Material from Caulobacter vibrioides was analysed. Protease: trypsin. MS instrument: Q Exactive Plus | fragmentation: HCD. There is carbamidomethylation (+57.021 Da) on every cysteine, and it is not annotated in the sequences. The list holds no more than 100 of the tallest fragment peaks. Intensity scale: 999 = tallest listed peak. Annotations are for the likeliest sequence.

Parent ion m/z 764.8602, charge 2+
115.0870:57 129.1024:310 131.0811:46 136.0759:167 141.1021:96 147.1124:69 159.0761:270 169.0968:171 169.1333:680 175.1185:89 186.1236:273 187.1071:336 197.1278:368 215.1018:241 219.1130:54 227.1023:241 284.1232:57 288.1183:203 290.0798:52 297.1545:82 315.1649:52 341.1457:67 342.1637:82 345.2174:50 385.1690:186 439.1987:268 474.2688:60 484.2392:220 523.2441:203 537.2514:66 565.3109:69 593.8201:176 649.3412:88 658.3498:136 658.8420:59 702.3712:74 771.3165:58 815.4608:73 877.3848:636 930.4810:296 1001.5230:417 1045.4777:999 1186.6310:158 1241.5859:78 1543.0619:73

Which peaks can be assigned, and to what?
147.1124 [y1 +K] | 537.2514 [y4 +MMQ] | 877.3848 [y7 +PQD] | 439.1987 [y7 2+] | 1045.4777 [y9 +PA] | 523.2441 [y9 2+] | 159.0761 [b2 +TG] | 288.1183 [b3 +E] | 385.1690 [b4 +P] | 484.2392 [b5 +V] | 129.1024 [y1-H2O] | 131.0811 [a2] | 284.1232 [int(GEP)] | 297.1545 [int(APQ)] | 341.1457 [int(PQD)]

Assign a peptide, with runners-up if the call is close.
* TGEPVPAPQDMMQK (99%)

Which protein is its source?
peptidylprolyl isomerase (CCNA_01654, A0A0H3C747), residues 217 to 230.

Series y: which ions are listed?
y1, y4, y7 and y9.

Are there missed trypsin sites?
There are none.

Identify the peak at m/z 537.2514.
The peak at m/z 537.2514 belongs to y4, i.e. the last 4 residues (MMQK), charge 1+.